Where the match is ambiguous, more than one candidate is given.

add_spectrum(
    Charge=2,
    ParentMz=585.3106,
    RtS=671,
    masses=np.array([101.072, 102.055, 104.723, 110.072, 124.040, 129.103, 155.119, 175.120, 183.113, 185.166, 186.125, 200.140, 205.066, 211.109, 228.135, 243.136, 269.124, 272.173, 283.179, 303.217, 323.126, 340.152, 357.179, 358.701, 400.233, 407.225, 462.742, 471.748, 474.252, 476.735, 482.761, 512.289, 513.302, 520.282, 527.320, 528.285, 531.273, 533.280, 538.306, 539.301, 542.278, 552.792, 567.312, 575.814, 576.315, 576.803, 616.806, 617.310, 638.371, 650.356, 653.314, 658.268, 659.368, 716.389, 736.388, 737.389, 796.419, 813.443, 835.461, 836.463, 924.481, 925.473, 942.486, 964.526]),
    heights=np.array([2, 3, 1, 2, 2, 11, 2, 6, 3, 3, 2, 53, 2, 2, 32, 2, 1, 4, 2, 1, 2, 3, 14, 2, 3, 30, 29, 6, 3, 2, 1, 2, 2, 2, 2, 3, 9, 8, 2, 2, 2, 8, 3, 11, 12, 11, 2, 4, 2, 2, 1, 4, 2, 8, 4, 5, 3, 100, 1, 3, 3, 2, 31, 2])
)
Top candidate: NIEPGKMQPR
Confidence: 0.99
Monoisotopic mass: 1168.6023 Da
Mass error: +3.7 ppm
Explained intensity: 75%
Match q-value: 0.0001
From protein: Glycolate oxidase iron-sulfur subunit (SAMN02745219_02945, A0A1M6KQL2)
Residues: 135-144
Peak annotations: 101.07: Imm-Q | 102.06: Imm-E | 175.12: y1 | 186.13: GK internal | 200.14: a2 | 211.11: b2-NH3 | 228.14: b2 | 243.14: IE internal | 272.17: y2 | 283.18: PGK internal | 340.15: b3-NH3 | 357.18: b3 | 358.70: y6++ | 400.23: y3 | 407.23: y7++ | 462.74: y8-H2O++ | 471.75: y8++ | 528.29: y9++ | 531.27: y4 | 542.28: PGKMQ internal | 576.80: p-NH3++ | 659.37: y5 | 716.39: y6 | 796.42: y7-NH3 | 813.44: y7 | 924.48: y8-H2O | 942.49: y8

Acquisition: Sampled organism(s): Desulfofundulus sp. TPOSR. Sample conditions: strain: TPOSR (DSM 110707); genome: GCF_011393055.1; material: cells; treatment: lactate (20 mM) as electron donor; time: mid-exponential phase. The digestion used trypsin. MS2 spectra: HCD, acquired on Orbitrap Exploris 480.